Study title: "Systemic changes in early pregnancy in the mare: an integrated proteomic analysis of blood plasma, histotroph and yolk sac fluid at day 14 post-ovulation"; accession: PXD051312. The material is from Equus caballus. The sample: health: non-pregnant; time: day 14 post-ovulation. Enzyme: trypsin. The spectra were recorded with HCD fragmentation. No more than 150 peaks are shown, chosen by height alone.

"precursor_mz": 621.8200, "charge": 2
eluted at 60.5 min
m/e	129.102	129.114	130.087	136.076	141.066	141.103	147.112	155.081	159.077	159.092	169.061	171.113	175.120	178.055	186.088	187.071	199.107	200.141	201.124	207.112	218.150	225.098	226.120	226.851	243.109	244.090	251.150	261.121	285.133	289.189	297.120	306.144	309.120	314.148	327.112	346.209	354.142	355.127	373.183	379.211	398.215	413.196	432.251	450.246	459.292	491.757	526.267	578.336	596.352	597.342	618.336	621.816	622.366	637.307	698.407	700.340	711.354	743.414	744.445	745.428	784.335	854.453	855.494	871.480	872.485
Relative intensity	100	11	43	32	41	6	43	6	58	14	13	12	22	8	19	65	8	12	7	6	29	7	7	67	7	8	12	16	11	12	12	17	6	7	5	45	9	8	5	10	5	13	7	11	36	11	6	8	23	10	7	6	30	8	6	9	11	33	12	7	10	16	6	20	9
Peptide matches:
1) GEGQQFHLGAAK (90%)
Modifications: none | Intensity explained: 62% | Backbone bonds with an ion: 10 of 11 | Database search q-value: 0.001 | Protein match: Fibrinogen gamma chain (FGG, F6W2Y1) | Measured neutral mass: 1241.625 Da | Specificity: one end was not made by the enzyme
Ion assignments:
- 129.102: y1-H2O
- 130.087: y1-NH3
- 147.112: y1
- 159.077: a2
- 169.061: b2-H2O
- 171.113: int LG
- 186.088: int GQ
- 187.071: b2
- 200.141: y2-H2O
- 201.124: y2-NH3
- 218.150: y2
- 244.090: b3
- 251.150: int HL
- 285.133: int FH
- 289.189: y3
- 314.148: int GQQ
- 346.209: y4
- 354.142: b4-H2O
- 355.127: b4-NH3
- 379.211: int HLGA
- 398.215: int FHL
- 413.196: int QFH
- 459.292: y5
- 491.757: y9-NH3^2
- 596.352: y6
- 621.816: prec^2
- 743.414: y7
- 784.335: b7
- 854.453: y8-NH3
- 871.480: y8
- 872.485: y8 iso1